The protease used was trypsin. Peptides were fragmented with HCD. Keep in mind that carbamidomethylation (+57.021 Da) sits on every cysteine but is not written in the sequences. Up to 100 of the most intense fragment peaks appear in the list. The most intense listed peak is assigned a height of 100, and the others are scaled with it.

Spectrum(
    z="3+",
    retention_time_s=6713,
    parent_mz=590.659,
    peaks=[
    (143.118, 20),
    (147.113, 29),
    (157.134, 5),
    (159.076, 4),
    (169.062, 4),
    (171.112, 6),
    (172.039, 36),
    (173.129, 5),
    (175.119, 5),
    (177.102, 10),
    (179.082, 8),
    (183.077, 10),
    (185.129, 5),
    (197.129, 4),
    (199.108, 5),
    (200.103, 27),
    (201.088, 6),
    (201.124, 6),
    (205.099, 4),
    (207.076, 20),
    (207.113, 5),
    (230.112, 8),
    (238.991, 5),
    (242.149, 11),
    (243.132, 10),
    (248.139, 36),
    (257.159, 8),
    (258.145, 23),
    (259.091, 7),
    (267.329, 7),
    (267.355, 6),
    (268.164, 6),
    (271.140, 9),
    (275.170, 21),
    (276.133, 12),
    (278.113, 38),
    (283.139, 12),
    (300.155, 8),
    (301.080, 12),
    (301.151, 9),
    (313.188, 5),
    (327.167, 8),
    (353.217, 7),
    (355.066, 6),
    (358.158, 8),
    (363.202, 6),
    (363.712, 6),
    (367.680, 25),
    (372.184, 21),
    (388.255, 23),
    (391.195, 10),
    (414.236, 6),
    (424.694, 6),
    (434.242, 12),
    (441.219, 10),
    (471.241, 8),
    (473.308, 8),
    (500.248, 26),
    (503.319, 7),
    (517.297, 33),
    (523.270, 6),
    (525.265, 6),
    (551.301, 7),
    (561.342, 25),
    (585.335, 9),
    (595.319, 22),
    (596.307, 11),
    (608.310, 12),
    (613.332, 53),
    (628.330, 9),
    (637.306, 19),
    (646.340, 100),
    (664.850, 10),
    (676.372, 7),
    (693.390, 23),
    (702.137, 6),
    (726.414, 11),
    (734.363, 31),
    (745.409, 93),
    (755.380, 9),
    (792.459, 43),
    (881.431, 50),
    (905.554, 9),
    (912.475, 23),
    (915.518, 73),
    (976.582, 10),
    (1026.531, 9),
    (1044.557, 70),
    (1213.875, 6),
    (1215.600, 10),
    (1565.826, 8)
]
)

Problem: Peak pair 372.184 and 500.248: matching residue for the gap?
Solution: Delta = 128.064; match: glutamine (Q) (residue mass 128.059).

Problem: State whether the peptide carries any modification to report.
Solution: Yes, deamidation on Q12.

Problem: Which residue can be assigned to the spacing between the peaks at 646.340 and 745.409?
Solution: The residue matching the gap of 99.069 is valine (V), residue mass 99.068.

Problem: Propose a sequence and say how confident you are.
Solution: AQATQLLEGLVQ[+0.9840]ELQK
Posterior probability: 99%

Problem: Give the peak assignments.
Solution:
| m/z | ion |
|---|---|
| 646.340 | y5 |
| 745.409 | y6 |
| 915.518 | y8 |
| 1044.557 | y9 |
| 613.332 | b6 |
| 517.297 | y4 |
| 147.113 | y1 |
| 200.103 | b2 |
| 500.248 | b5 |
| 388.255 | y3 |
| 912.475 | b9 |
| 258.145 | y2-NH3 |
| 595.319 | b6-H2O |
| 275.170 | y2 |
| 372.184 | b4 |
| 143.118 | GL-CO internal |
| 283.139 | QAT-H2O internal |
| 726.414 | b7 |
| 596.307 | b6-NH3 |
| 242.149 | QL internal |
| 243.132 | LE internal |
| 183.077 | b2-NH3 |
| 628.330 | y5-H2O |
| 301.151 | QAT internal |
| 271.140 | b3 |
| 585.335 | a6 |
| 358.158 | VQ[+0.9840]E internal |
| 230.112 | TQ internal |
| 471.241 | LVQ[+0.9840]E internal |
| 300.155 | LEG internal |
| 257.159 | y2-H2O |
| 259.091 | Q[+0.9840]E internal |
| 414.236 | ATQL internal |
| 171.112 | GL internal |